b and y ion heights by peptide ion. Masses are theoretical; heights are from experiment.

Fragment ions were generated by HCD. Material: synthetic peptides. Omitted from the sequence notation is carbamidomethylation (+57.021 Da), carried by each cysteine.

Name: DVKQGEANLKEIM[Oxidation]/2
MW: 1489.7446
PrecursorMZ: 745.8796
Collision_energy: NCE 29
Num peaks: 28
166.053 413 y(1)
215.103 65 b(2)
279.137 348 y(2)
343.198 152 b(3)
408.180 65 y(3)
471.256 348 b(4)
528.278 43 b(5)
536.275 239 y(4)
542.293 65 b(10)^2+
574.784 43 y(10)^2+
606.815 434 b(11)^2+
638.832 999 y(11)^2+
649.359 326 y(5)
657.320 87 b(6)
663.357 369 b(12)^2+
688.366 478 y(12)^2+
728.357 87 b(7)
763.402 130 y(6)
834.439 217 y(7)
842.400 43 b(8)
955.484 87 b(9)
963.482 65 y(8)
1020.503 456 y(9)
1083.579 109 b(10)
1148.562 195 y(10)
1212.622 87 b(11)
1276.657 22 y(11)
1325.706 43 b(12)

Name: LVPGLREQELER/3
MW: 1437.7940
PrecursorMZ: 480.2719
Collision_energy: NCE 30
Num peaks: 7
175.119 50 y(1)
213.160 50 b(2)
417.246 20 y(3)
480.249 20 y(7)^2+
536.791 50 y(8)^2+
565.302 330 y(9)^2+
613.828 999 y(10)^2+

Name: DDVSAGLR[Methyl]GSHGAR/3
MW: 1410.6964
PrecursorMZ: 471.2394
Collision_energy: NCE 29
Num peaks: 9
175.119 10 y(1)
231.061 120 b(2)
330.130 30 b(3)
462.760 120 y(9)^2+
498.278 210 y(10)^2+
541.794 999 y(11)^2+
584.290 10 y(6)
591.329 330 y(12)^2+
648.842 30 y(13)^2+

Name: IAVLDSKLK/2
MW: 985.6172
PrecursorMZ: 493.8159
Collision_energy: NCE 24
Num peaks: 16
147.113 50 y(1)
185.128 739 b(2)
260.197 40 y(2)
284.197 310 b(3)
352.221 20 y(6)^2+
397.281 40 b(4)
401.755 480 y(7)^2+
437.274 310 y(8)^2+
475.324 120 y(4)
512.308 30 b(5)
590.351 430 y(5)
703.435 809 y(6)
727.435 30 b(7)
802.503 999 y(7)
840.519 50 b(8)
873.540 440 y(8)

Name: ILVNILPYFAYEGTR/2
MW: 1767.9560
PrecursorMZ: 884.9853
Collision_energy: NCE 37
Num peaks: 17
175.119 90 y(1)
227.175 569 b(2)
326.244 110 b(3)
333.188 220 y(3)
440.287 280 b(4)
462.231 30 y(4)
552.261 10 y(9)^2+
553.371 90 b(5)
625.294 50 y(5)
696.331 60 y(6)
843.400 60 y(7)
1006.463 50 y(8)
1103.516 999 y(9)
1216.600 340 y(10)
1329.684 70 y(11)
1443.727 110 y(12)
1542.795 50 y(13)

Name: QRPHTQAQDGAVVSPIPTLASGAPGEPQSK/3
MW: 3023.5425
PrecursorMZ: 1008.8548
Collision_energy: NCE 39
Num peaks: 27
234.145 160 y(2)
285.167 210 b(2)
362.203 40 y(3)
374.696 80 b(6)^2+
410.215 100 b(7)^2+
459.256 999 y(4)
474.244 60 b(8)^2+
519.279 100 b(4)
531.757 140 b(9)^2+
560.268 460 b(10)^2+
588.299 50 y(5)
595.787 549 b(11)^2+
645.320 170 y(6)
742.373 829 y(7)
748.385 80 b(6)
813.410 80 y(8)
819.422 90 b(7)
870.432 110 y(9)
957.464 120 y(10)
1028.501 130 y(11)
1062.508 230 b(9)
1119.529 30 b(10)
1141.585 30 y(12)
1190.566 140 b(11)
1289.635 90 b(12)
1339.685 110 y(14)
1388.703 70 b(13)

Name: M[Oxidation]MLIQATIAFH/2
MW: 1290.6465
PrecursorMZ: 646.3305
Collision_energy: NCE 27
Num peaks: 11
156.077 300 y(1)
279.083 929 b(2)
374.182 270 y(3)
392.167 999 b(3)
487.266 150 y(4)
505.251 210 b(4)
588.314 210 y(5)
659.351 519 y(6)
787.410 849 y(7)
900.494 659 y(8)
1013.578 949 y(9)

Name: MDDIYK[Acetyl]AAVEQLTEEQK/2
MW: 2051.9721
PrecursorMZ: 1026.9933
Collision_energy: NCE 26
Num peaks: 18
275.171 50 y(2)
362.102 390 b(3)
475.186 210 b(4)
533.257 180 y(4)
634.304 200 y(5)
638.249 80 b(5)
747.388 160 y(6)
808.355 90 b(6)
875.447 260 y(7)
879.392 200 b(7)
950.429 210 b(8)
1004.490 629 y(8)
1049.497 90 b(9)
1103.558 629 y(9)
1174.595 889 y(10)
1245.632 999 y(11)
1415.738 500 y(12)
1578.801 350 y(13)